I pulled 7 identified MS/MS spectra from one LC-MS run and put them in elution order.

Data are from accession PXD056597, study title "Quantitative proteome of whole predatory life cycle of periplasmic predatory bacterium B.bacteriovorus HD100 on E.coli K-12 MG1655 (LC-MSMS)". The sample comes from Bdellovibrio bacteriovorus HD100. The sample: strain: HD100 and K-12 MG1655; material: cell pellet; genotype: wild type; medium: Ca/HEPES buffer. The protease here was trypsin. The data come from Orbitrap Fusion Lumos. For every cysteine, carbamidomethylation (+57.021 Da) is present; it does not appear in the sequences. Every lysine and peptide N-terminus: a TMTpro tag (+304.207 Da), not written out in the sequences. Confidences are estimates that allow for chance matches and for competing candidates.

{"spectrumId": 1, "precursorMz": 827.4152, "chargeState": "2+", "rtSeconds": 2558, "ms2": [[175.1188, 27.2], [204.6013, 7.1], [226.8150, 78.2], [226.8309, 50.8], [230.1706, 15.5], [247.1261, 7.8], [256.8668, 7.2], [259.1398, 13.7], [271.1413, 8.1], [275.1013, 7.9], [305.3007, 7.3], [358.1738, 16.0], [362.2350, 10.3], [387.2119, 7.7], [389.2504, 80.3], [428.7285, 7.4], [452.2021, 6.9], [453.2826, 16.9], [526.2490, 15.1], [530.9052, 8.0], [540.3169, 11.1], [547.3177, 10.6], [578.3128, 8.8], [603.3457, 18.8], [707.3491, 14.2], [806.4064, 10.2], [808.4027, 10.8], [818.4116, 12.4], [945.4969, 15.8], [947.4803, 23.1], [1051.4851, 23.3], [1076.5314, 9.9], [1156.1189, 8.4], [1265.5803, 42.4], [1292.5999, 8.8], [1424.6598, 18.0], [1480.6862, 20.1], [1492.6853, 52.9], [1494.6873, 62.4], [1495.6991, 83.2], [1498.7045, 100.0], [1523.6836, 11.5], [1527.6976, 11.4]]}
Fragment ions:
  175.1188 y1
  259.1398 y2-NH3
  362.2350 b1
  389.2504 y3
  578.3128 b3
  603.3457 y5
  707.3491 b4
  808.4027 b5
  818.4116 parent-H2O^2
  947.4803 y8
  1051.4851 b7
  1076.5314 y9
  1265.5803 b9
  1292.5999 y11
Leading candidate: GSEETNEVDLTR 99%
Chemical formula: C61[13C]7H113N17[15N]2O28
Protein match: L-aspartate oxidase (nadB, Q6MIM7)
Neutral mass: 1652.816 Da

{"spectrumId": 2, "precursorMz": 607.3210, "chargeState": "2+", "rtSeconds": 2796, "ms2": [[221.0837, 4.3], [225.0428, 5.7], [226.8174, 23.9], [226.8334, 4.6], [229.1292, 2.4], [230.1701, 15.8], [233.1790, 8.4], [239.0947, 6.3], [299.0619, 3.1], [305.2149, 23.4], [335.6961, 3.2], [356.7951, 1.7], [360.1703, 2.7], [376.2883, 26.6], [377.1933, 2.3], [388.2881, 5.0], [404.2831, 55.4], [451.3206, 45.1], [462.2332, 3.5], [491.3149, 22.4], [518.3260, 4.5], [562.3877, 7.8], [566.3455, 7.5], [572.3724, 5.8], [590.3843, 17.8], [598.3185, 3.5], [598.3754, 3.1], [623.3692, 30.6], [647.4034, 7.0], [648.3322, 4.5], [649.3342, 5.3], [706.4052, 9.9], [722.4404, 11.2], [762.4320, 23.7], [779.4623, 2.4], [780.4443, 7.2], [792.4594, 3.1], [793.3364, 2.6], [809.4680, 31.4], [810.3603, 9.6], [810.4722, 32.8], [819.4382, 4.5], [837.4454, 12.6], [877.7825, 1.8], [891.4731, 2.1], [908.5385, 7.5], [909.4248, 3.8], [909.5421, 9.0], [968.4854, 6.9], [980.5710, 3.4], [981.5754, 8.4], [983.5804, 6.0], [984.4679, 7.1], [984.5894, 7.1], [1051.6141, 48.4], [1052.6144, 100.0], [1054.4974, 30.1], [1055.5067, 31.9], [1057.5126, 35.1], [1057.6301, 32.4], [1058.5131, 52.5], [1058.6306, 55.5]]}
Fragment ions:
  229.1292 y2-NH3
  305.2149 whole tag
  360.1703 y3-NH3
  376.2883 a1
  377.1933 y3
  404.2831 b1
  518.3260 b2
  598.3185 parent-H2O^2
  706.4052 b4
  793.3364 y7-NH3
  810.3603 y7
  819.4382 b5-H2O
  837.4454 b5
  968.4854 b6
Leading candidate: VNTSMMAR 90%
Chemical formula: C43[13C]7H89N13[15N]2O15S2
Protein match: Putative secreted protein (Bd2851, Q6MJC9)
Neutral mass: 1212.627 Da

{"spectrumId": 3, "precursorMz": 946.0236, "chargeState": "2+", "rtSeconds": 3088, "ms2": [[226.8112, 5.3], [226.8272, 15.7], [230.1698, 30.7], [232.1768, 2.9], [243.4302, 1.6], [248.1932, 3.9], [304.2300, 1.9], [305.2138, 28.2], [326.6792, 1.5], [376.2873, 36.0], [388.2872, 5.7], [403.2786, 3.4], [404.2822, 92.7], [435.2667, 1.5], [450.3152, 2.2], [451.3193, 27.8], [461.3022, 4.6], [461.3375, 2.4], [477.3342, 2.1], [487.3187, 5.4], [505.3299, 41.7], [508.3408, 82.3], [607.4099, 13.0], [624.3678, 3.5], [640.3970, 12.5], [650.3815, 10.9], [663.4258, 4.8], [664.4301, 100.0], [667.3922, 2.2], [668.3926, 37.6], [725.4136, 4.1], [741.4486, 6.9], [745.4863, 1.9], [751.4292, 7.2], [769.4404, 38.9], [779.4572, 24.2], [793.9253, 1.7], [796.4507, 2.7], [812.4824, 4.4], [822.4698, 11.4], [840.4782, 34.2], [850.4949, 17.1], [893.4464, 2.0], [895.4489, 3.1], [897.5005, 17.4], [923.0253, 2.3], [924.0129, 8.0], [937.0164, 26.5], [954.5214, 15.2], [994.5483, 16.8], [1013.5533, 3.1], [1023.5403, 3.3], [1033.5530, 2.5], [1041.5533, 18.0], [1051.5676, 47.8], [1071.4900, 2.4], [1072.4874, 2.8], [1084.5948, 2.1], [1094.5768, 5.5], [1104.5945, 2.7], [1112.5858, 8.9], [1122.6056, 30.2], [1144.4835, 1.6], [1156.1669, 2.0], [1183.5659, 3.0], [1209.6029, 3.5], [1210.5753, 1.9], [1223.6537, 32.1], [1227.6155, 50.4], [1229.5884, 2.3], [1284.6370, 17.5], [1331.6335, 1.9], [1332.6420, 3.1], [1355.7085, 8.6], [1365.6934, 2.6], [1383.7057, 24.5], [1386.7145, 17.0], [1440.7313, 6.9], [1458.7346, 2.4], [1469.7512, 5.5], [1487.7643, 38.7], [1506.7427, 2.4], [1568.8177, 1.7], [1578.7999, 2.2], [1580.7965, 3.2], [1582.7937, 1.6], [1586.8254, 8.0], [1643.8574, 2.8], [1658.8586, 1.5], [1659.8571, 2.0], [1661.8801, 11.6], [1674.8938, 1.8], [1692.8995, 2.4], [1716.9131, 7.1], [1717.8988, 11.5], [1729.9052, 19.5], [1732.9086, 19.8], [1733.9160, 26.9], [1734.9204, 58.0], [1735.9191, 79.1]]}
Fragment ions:
  305.2138 whole tag
  376.2873 a1
  404.2822 b1
  451.3193 y1
  477.3342 a2
  487.3187 b2-H2O
  505.3299 b2
  508.3408 y2
  607.4099 y3
  640.3970 a3
  650.3815 b3-H2O
  664.4301 y4
  668.3926 b3
  741.4486 a4
  751.4292 b4-H2O
  769.4404 b4
  779.4572 y5
  812.4824 a5
  822.4698 b5-H2O
  840.4782 b5
  850.4949 y6
  897.5005 b6
  937.0164 parent-H2O^2
  954.5214 b7
  994.5483 y8
  1013.5533 a8
  1023.5403 b8-H2O
  1033.5530 y9-H2O
  1041.5533 b8
  1051.5676 y9
  1084.5948 a9
  1094.5768 b9-H2O
  1104.5945 y10-H2O
  1112.5858 b9
  1122.6056 y10
  1209.6029 b10-H2O
  1223.6537 y11
  1227.6155 b10
  1284.6370 b11
  1355.7085 a12
  1365.6934 b12-H2O
  1383.7057 b12
  1386.7145 y12
  1440.7313 b13
  1469.7512 y13-H2O
  1487.7643 y13
Leading candidate: VTYTAGGSADGVGK 99%
Chemical formula: C70[13C]14H137N17[15N]4O27
Protein match: Uncharacterized protein (Bd1103, Q6MNX4)
Neutral mass: 1890.033 Da

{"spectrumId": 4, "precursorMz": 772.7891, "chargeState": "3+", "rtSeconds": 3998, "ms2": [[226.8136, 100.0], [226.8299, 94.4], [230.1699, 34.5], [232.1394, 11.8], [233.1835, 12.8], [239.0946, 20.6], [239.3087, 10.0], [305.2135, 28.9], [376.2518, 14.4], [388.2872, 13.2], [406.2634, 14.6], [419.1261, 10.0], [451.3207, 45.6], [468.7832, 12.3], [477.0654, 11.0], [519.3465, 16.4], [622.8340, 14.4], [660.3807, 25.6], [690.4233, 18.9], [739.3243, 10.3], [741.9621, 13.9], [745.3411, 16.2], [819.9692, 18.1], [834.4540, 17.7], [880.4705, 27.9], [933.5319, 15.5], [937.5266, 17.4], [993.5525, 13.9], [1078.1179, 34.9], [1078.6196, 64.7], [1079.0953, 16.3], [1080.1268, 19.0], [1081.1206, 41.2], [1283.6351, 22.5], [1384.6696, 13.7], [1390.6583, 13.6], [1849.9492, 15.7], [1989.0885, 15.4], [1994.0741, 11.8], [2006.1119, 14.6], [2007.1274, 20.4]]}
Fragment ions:
  305.2135 whole tag
  406.2634 b1
  451.3207 y1
  519.3465 b2
  690.4233 b7^2
  741.9621 y8^2
  834.4540 b5
  933.5319 b12^2
  937.5266 y6
Leading candidate: TIAEDIKSGNLDK 90%
Chemical formula: C83[13C]21H177N19[15N]6O32
Protein match: Putative adventurous gliding motility protein R (aglR, Q6MQP0)
Neutral mass: 2315.345 Da

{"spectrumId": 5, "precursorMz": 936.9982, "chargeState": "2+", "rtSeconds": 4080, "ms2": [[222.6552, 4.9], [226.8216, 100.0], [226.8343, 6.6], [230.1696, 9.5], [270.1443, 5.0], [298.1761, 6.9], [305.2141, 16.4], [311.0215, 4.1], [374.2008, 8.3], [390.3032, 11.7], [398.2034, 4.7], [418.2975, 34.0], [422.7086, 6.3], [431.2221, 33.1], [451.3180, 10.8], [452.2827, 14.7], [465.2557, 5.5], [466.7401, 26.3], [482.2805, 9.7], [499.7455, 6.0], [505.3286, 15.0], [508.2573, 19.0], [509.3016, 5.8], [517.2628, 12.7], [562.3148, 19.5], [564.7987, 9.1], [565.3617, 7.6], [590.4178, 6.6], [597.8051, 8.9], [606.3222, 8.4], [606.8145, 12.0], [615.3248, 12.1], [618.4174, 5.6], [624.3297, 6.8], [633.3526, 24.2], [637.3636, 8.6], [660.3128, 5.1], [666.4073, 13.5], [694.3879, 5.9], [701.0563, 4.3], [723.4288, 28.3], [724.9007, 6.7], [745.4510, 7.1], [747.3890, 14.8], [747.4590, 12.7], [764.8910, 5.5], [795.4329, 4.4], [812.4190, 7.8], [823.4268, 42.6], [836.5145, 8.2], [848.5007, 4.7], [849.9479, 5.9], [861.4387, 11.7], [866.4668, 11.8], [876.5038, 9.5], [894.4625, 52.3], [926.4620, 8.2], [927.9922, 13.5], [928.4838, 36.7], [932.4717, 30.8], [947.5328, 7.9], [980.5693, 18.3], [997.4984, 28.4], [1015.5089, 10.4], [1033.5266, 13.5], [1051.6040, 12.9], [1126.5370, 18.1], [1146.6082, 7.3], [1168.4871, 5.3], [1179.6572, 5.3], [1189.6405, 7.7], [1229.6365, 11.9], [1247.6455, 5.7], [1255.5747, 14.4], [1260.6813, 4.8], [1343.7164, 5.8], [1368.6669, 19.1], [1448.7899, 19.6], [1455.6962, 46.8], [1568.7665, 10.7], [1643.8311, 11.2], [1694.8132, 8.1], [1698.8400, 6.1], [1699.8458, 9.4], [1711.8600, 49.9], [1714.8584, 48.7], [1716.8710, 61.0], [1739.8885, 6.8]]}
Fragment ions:
  305.2141 whole tag
  390.3032 a1
  398.2034 y7-NH3^2
  418.2975 b1
  465.2557 y4-NH3
  482.2805 y4
  505.3286 b2
  590.4178 a3
  618.4174 b3
  747.4590 b4
  764.8910 b11^2
  812.4190 y7
  848.5007 a5
  849.9479 b13^2
  876.5038 b5
  926.4620 y8
  927.9922 parent-H2O^2
  928.4838 parent-NH3^2
  947.5328 b6
  997.4984 y9
  1126.5370 y10
  1189.6405 b8
  1255.5747 y11
  1260.6813 b9
  1368.6669 y12
  1455.6962 y13
  1568.7665 b12-NH3
Leading candidate: LSLEEANQAMHGLR 99%
Chemical formula: C73[13C]7H134N22[15N]2O25S
Protein match: Pyruvate dehydrogenase E1 component (ace, Q6MQR6)
Neutral mass: 1871.982 Da

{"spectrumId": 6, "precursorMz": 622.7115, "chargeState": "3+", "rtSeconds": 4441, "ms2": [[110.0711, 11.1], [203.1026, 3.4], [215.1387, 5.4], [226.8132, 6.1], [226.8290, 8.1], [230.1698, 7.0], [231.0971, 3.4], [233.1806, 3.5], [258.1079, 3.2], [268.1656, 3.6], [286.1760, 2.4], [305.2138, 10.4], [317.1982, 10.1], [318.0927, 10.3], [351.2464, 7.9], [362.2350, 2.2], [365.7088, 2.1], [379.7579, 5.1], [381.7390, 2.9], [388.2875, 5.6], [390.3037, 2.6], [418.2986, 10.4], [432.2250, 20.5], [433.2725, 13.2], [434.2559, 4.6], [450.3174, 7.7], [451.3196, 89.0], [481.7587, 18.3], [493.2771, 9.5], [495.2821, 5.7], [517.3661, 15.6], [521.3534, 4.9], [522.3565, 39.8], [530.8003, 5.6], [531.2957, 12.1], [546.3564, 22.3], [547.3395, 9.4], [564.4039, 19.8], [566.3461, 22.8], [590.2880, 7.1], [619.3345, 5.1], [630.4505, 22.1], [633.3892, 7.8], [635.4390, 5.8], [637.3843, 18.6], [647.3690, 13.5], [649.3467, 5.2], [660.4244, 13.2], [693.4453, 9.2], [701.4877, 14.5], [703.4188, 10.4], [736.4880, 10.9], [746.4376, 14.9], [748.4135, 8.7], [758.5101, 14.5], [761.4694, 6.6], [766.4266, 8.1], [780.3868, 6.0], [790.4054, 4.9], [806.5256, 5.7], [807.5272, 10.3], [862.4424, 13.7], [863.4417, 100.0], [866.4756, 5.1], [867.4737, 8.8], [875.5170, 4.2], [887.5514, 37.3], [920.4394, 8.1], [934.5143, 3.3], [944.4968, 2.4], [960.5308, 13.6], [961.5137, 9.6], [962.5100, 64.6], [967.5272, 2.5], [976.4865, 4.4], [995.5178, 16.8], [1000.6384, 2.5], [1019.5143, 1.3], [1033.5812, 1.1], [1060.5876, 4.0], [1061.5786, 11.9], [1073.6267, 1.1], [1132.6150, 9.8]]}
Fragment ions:
  305.2138 whole tag
  434.2559 b1
  451.3196 y1
  547.3395 b2
  564.4039 y2
  660.4244 b3
  693.4453 y3
  761.4694 b4
  806.5256 y4
  875.5170 b5
  1060.5876 b7
Leading candidate: EILTNNAIELK 99%
Chemical formula: C71[13C]14H146N16[15N]4O25
Protein match: Prepilin-type N-terminal cleavage/methylation domain-containing protein (Bd3878, Q6MGP6)
Neutral mass: 1865.113 Da
Further peaks fit a co-eluting peptide: IVIAGEITEADK, 3+, precursor 623.04. Ions: b2 517.3661, y2 566.3461, b3 630.4505, y3 637.3843, b4 701.4877, b5 758.5101, y4 766.4266, y5 867.4737, b6 887.5514, b7 1000.6384

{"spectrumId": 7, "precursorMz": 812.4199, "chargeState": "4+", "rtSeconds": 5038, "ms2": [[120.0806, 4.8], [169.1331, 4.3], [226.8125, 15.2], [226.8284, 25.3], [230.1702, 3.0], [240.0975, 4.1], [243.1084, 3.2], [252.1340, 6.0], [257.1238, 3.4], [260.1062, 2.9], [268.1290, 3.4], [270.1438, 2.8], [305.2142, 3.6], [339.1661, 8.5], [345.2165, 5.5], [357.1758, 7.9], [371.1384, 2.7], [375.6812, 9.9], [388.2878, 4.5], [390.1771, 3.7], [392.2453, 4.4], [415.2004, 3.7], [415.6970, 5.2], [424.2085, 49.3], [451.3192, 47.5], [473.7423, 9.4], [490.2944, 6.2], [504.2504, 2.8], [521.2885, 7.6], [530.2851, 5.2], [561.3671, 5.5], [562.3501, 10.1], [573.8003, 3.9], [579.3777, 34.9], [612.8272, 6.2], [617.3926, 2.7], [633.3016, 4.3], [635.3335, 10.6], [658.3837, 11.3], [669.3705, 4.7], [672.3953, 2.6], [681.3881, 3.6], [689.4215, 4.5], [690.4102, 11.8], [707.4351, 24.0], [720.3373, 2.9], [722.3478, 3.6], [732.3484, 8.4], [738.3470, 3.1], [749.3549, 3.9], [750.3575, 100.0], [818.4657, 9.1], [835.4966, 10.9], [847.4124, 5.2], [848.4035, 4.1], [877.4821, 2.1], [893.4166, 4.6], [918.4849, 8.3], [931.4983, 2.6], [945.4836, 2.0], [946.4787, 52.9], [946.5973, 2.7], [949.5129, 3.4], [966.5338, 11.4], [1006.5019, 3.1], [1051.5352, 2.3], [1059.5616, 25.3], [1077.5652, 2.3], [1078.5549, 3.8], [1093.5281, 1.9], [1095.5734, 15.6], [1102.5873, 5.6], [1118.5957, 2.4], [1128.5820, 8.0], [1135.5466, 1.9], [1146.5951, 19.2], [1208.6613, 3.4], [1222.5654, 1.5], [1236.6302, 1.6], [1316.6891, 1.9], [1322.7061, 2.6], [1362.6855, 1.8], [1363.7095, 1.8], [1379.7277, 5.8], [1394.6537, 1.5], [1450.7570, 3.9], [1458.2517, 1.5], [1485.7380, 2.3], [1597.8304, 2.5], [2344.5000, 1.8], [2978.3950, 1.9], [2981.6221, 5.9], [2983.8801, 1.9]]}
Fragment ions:
  120.0806 imm F
  243.1084 internal-AGN
  252.1340 internal-PTA-H2O
  257.1238 internal-QQ
  260.1062 internal-MQ
  270.1438 internal-PTA
  305.2142 whole tag
  339.1661 internal-NIE-H2O
  357.1758 internal-NIE
  390.1771 internal-FAGN
  392.2453 b1
  451.3192 y1
  521.2885 b2
  561.3671 y2-H2O
  562.3501 y2-NH3
  579.3777 y2
  635.3335 b3
  689.4215 y3-H2O
  690.4102 y3-NH3
  707.4351 y3
  732.3484 b4-H2O
  750.3575 b4
  818.4657 y4-NH3
  835.4966 y4
  847.4124 b5
  918.4849 a6
  946.4787 b6
  949.5129 y5-NH3
  966.5338 y5
  1059.5616 b7
  1077.5652 y6-H2O
  1078.5549 y6-NH3
  1095.5734 y6
  1118.5957 a8
  1128.5820 b8-H2O
  1146.5951 b8
  1208.6613 y7
  1322.7061 y8
  1379.7277 y9
  1450.7570 y10
  1485.7380 b12-NH3
  1597.8304 y11
Leading candidate: SENDPVLSPTASFFAGNIEMQQQK 99%
Chemical formula: C130[13C]14H226N32[15N]4O46S
Protein match: Putative serine/threonine protein phosphatase (Bd2641, Q6MJX5)
Neutral mass: 3245.650 Da